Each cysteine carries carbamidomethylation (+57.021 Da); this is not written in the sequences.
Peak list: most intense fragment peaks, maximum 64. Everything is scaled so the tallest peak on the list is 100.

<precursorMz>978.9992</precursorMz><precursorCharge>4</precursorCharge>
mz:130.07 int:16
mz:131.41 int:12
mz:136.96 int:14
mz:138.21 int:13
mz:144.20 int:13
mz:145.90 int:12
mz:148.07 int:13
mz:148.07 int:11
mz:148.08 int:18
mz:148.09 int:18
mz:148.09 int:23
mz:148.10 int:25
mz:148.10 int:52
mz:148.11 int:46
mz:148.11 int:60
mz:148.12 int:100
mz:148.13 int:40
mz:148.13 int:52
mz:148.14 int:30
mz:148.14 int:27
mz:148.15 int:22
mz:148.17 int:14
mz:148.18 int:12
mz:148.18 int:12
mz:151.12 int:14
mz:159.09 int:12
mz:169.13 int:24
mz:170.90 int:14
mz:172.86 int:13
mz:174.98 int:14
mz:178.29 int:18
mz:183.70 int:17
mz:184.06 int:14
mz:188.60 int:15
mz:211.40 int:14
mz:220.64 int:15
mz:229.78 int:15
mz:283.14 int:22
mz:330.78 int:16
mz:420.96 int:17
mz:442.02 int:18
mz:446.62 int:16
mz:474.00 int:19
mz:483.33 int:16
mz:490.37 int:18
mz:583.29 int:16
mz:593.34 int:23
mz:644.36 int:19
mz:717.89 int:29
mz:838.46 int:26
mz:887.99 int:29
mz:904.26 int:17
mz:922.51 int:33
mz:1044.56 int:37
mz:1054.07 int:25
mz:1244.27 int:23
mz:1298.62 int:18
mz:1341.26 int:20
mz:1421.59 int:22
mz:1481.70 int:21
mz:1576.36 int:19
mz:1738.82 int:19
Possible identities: {"TLQHIETLITHFLQVSWGPVMPANESFQM(+15.99)IEATK": "60%"}
Peak identities: 1481.70 y13, 593.34 b5, 644.36 b11²⁺, 717.89 b12²⁺, 838.46 b14²⁺, 887.99 b15²⁺, 922.51 b16-H2O²⁺, 1044.56 b18-NH3²⁺, 159.09 imm W

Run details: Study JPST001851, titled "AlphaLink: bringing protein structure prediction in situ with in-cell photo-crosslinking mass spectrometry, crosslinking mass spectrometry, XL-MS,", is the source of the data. The sample material stems from Escherichia coli. Recorded for this sample: run type: fraction series; strain: K12; material: cells; treatment: photo-leucine labelling and in-cell UV crosslinking; dose: 0.75 mM photo-leucine; time: 22 h growth; medium: M9 minimal medium with 0.2% glucose; extract: membrane fraction, crosslinked peptides enriched by SCX and SEC; fraction: SCX18_SEC6. Proteolysis was carried out with trypsin. The instrument in this experiment was Orbitrap Fusion Lumos.